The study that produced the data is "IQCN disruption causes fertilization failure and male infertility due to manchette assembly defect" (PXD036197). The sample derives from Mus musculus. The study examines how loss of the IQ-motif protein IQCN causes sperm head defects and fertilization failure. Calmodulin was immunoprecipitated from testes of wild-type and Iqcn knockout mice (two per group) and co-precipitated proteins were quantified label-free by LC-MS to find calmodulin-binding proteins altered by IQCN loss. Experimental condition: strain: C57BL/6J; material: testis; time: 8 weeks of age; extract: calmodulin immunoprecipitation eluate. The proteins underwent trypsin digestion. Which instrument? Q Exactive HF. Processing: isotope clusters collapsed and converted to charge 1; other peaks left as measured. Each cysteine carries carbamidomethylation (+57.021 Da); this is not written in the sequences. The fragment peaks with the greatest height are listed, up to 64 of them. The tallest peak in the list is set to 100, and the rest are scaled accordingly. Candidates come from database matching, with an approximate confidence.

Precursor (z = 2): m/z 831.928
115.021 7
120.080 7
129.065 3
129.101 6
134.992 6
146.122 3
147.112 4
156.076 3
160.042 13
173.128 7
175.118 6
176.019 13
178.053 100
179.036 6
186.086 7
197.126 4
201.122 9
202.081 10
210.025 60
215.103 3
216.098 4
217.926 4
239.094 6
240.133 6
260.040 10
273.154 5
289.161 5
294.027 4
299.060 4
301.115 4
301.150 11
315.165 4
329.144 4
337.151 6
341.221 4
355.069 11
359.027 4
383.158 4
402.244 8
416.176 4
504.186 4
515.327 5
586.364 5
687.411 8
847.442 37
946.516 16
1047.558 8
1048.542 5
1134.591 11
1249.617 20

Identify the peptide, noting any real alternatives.
#1 LSGGVDSTVCTALLNR (99%)

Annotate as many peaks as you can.
175.118 is y1+, 289.161 is y2+, 402.244 is y3+, 515.327 is y4+, 586.364 is y5+, 687.411 is y6+, 847.442 is y7+, 946.516 is y8+, 1047.558 is y9+, 1134.591 is y10+, 1249.617 is y11+, 201.122 is b2+, 315.165 is b4+, 240.133 is b3-H2O+, 173.128 is a2+, 202.081 is internal SGG, 301.150 is internal SGGV, 329.144 is internal GGVD

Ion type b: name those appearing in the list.
b2 and b4.

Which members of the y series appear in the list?
y1, y2, y3, y4, y5, y6, y7, y8, y9, y10 and y11.

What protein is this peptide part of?
GMP synthase [glutamine-hydrolyzing] (Gmps, Q3THK7), residues 243 to 258.

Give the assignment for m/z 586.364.
For m/z 586.364, the assignment is y5+: the last 5 residues (ALLNR), charge 1+.